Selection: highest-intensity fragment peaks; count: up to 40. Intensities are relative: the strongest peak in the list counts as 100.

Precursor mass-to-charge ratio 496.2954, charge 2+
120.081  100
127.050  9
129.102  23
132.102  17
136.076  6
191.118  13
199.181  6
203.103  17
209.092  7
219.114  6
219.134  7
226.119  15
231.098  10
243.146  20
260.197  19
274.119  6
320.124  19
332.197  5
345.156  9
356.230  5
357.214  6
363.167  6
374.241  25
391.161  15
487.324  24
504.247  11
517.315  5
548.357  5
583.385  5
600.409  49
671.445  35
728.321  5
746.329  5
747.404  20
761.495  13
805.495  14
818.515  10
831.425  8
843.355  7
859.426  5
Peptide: TEFLKQIL
Confidence: tentative, 50%
Lower-ranked matches: NKLIDYIL (doubtful, 15%)
Measured neutral mass: 990.576 Da
Fragment ions (first sequence): imm F 120.081, y1 132.102, a2 203.103, b2 231.098, internal-FLKQ 517.315, b6 747.404, y6 761.495
Another precursor seems to contribute: GDFALINKL, charge 2, m/z 495.78; its peaks: y2 260.197, b3 320.124, y3 374.241, b4 391.161, y4 487.324, b5 504.247, y5 600.409, y6 671.445, y7 818.515

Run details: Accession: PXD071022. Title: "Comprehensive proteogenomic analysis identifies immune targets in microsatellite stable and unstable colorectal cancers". Sample organism: Homo sapiens. The sample: material: primary tumor tissue (large intestine); clinical group: colorectal adenocarcinoma; extract: HLA class I peptides (W6/32 immunoprecipitation). Peptides analyzed as is, no protease digest. The measurements were made on Orbitrap Ascend.